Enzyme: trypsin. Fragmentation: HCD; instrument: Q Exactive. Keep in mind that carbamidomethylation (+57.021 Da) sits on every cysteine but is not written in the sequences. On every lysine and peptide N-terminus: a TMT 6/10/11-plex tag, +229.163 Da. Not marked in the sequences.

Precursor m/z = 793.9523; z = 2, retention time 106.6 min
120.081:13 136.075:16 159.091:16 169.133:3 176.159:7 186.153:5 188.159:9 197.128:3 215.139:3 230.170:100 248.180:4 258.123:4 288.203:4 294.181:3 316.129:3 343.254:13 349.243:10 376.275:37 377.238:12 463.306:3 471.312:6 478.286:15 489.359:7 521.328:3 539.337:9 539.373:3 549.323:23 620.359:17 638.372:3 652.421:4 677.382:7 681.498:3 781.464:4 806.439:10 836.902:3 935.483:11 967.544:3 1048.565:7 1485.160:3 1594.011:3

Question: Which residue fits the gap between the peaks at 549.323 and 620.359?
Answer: The peaks are 71.036 apart, matching alanine (A) with residue mass 71.037.

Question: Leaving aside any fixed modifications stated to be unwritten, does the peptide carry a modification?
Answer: None.

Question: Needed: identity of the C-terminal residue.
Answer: Lysine, K.

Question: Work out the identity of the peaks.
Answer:
376.275 y1 +K
539.337 y2 +Y
652.421 y3 +L
781.464 y4 +E
967.544 y5 +W
377.238 b1 +F
478.286 b2 +T
549.323 b3 +A
620.359 b4 +A
806.439 b5 +W
935.483 b6 +E
1048.565 b7 +L
349.243 a1
521.328 a3
258.123 internal AW
316.129 internal WE
120.081 immonium F
136.075 immonium Y
159.091 immonium W
230.170 cleaved tag

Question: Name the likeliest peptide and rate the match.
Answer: FTAAWELYK
Conf.: 99%
Not ruled out: -

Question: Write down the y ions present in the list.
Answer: y1, y2, y3, y4 and y5.

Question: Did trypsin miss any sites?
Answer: It has none.

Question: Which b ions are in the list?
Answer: b1, b2, b3, b4, b5, b6 and b7.